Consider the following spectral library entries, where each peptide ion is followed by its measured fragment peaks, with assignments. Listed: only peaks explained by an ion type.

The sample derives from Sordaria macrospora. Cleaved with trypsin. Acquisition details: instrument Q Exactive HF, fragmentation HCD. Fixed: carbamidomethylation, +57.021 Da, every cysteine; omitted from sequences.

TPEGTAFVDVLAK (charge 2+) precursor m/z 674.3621
120.0809 25 imm F
147.1136 47 y1+
171.1138 51 a2+
181.0994 19 b2-H2O+
199.1084 100 b2+
218.1511 47 y2+
227.1036 87 internal-PE
284.1270 23 internal-PEG
331.2371 25 y3+
791.4545 24 y7+
862.5153 30 y8+
1020.5702 50 y10+
1149.6116 35 y11+
How sure: secure, 99%

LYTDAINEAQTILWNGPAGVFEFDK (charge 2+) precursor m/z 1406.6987
244.0932 9 internal-NE
249.1589 8 a2+
262.1401 10 y2+
277.1174 7 internal-FE
277.1540 9 b2+
288.1180 29 internal-TDA
300.1552 6 internal-DAI
401.2029 27 internal-TDAI
409.2086 26 y3+
428.2156 7 internal-AINE
451.1852 12 internal-YTDA
493.2322 12 b4+
538.2504 27 y4+
546.2523 7 b5-H2O+
564.2628 28 b5+
677.3523 9 b6+
685.3185 66 y5+
841.4099 35 y7+
920.4337 11 b8+
974.4341 6 b9-NH3+
991.4700 12 b9+
1009.4908 35 y9+
1066.5214 100 y10+
1180.5707 66 y11+
1349.6196 9 y12-NH3+
1366.6407 66 y12+
1479.7228 81 y13+
1592.8125 13 y14+
1693.8370 32 y15+
1892.9602 12 y17+
How sure: secure, 99%

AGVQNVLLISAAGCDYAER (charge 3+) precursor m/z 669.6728
159.0769 23 internal-SA
175.1200 37 y1+
214.1192 6 internal-NV
228.1354 9 b3+
304.1623 6 y2+
375.1981 9 y3+
453.2099 8 b5-NH3+
538.2599 42 y4+
552.2816 6 b6-NH3+
569.3049 12 b6+
653.2866 30 y5+
665.3591 20 b7-NH3+
682.3837 36 b7+
778.4378 8 b8-NH3+
795.4797 42 b8+
813.3229 12 y6+
870.3412 100 y7+
941.3772 61 y8+
1012.4189 19 y9+
1099.4437 63 y10+
1212.5349 6 y11+
How sure: secure, 99%

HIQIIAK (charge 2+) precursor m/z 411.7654
84.0452 2 imm Q-NH3
84.0816 49 imm K-NH3
86.0972 80 imm L/I
101.1081 3 imm K
110.0719 100 imm H
129.1028 51 y1-H2O+
130.0867 36 y1-NH3+
147.1132 47 y1+
185.1294 2 internal-IA
199.1817 1 internal-II-CO
200.1397 11 y2-H2O+
201.1241 5 y2-NH3+
214.1556 9 internal-IQ-CO
218.1506 48 y2+
223.1560 74 a2+
227.1757 2 internal-II
242.1505 29 internal-IQ
251.1510 47 b2+
331.2346 17 y3+
355.2351 22 internal-IQI
361.1993 43 b3-H2O+
379.2097 41 b3+
426.2737 5 internal-QIIA
444.3199 4 y4+
464.3001 11 a4+
468.3167 2 internal-IQII
492.2944 51 b4+
555.3524 5 y5-NH3+
572.3771 7 y5+
577.3845 4 a5+
605.3785 9 b5+
676.4103 2 b6+
685.4642 6 y6+
How sure: secure, 99%